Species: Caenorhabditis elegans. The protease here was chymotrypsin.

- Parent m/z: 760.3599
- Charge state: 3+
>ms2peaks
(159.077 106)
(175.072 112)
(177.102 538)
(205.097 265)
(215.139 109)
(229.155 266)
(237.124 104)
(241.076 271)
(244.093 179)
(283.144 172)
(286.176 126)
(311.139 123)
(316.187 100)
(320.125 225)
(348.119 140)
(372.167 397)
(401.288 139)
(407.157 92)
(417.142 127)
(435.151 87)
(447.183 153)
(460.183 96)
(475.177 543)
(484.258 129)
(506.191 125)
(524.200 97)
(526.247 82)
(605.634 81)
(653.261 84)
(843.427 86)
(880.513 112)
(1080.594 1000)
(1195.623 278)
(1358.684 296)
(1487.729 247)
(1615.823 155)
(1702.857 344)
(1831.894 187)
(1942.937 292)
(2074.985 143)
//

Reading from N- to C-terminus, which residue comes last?
The residue is leucine or isoleucine (L/I).

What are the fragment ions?
401.288 -> y3, 880.513 -> y7, 1080.594 -> y9, 1195.623 -> y10, 1358.684 -> y11, 1487.729 -> y12, 1615.823 -> y13, 1702.857 -> y14, 1831.894 -> y15, 2074.985 -> y17, 205.097 -> b2, 320.125 -> b3, 1942.937 -> y16-NH3, 177.102 -> a2, 244.093 -> int(DQ)

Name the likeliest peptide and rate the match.
GFDQESKEYN[+0.9840]AEAHRDRIL
Confidence: confident, 98%

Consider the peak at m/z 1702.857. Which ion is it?
Identity of m/z 1702.857: y14 - the last 14 residues (SKEYNAEAHRDRIL), charge 1+.

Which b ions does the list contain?
b2 and b3.

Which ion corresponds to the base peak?
The peak at m/z 1080.594 comes from y9, that is, the last 9 residues (AEAHRDRIL), charge 1+.